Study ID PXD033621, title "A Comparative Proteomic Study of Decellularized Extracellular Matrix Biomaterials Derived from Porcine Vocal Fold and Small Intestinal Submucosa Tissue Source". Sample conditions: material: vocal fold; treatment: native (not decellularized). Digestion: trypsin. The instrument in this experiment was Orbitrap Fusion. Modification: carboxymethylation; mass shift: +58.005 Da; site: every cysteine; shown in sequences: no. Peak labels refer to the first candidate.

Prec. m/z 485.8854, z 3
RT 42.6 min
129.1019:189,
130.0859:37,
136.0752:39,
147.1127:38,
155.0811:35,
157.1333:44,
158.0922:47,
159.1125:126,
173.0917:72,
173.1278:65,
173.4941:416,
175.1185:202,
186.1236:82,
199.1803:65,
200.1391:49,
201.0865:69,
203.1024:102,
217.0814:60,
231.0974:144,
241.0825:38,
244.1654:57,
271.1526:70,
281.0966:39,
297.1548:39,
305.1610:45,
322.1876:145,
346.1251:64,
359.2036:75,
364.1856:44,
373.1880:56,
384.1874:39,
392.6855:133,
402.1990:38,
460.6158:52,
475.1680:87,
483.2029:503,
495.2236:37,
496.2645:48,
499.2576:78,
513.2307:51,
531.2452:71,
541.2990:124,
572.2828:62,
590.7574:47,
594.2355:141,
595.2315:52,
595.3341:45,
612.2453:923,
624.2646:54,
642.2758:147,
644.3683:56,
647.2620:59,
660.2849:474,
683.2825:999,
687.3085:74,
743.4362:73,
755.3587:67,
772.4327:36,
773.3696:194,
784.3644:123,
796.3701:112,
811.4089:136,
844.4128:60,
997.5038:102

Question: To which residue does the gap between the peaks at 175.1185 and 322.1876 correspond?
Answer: The separation is 147.0691, consistent with phenylalanine (F) at residue mass 147.0684.

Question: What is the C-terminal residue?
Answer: Arginine [R].

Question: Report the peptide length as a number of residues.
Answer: A total of 12 residues.

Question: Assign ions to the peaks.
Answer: y1-NH3 158.0922 | internal AE-CO 173.0917 | y1 175.1185 | b2 186.1236 | internal AE 201.0865 | internal SE 217.0814 | y2-NH3 305.1610 | y2 322.1876 | internal SEE 346.1251 | b4-H2O 384.1874 | b4 402.1990 | internal SEEE 475.1680 | y3 483.2029 | b5-H2O 513.2307 | b5 531.2452 | y4-H2O 594.2355 | y4 612.2453 | b6-H2O 642.2758 | b6 660.2849 | y5 683.2825 | b7-H2O 755.3587 | b7 773.3696 | y6 796.3701 | b8 844.4128

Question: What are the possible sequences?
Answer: GKSEEELAECFR (near certain)